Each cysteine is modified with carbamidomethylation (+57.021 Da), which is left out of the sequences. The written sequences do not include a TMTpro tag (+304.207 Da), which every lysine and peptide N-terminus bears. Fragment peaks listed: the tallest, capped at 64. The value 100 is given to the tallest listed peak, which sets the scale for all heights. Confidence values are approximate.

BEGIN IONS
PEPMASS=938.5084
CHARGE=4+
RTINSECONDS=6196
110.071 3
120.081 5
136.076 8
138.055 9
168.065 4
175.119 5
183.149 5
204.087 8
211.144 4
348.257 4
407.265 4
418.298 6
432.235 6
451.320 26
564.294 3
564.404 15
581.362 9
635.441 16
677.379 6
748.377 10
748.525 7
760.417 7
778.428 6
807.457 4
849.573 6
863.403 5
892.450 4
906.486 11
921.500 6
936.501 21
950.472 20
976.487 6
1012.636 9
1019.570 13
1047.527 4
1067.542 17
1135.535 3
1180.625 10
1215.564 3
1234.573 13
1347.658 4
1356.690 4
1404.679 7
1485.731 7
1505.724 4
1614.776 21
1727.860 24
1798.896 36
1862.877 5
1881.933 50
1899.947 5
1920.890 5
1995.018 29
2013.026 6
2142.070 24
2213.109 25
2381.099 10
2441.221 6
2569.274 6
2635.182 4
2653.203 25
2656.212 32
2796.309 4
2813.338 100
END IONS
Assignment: LADVMEQHQEELATIEALDAGAVYTLALK (99%)
Elemental formula: C154[13C]14H274N36[15N]4O53S | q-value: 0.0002 | Observed mass: 3750.004 Da | Order not fixed by the main ion series: A2-Q9, L18-D19, A20-G21, A22-V23
Peak identities: 1881.933 [b14-H2O+]; 1798.896 [b13+]; 1995.018 [b15-H2O+]; 451.320 [y1+]; 2213.109 [b17+]; 1727.860 [b12+]; 2142.070 [b16+]; 1614.776 [b11+]; 950.472 [b14++]; 635.441 [y3+]; 564.404 [y2+]; 1012.636 [y6+]; 136.076 [imm. Y]; 1485.731 [b10+]; 748.525 [y4+]; 2013.026 [b15+]; 2441.221 [b19+]; 849.573 [y5+]; 2569.274 [b21+]; 418.298 [b1+]; 1899.947 [b14+]; 1356.690 [b9+]; 110.071 [imm. H]

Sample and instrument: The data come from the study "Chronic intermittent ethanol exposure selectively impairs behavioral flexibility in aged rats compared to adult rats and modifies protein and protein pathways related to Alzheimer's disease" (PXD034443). Sample species: Rattus norvegicus. Conditions of this sample: material: hippocampus; time: aged (70 weeks old at start); tmt mix: ethanol gavage and water gavage rats; fraction: 1. Digestion protease: trypsin. The instrument was Q Exactive HF.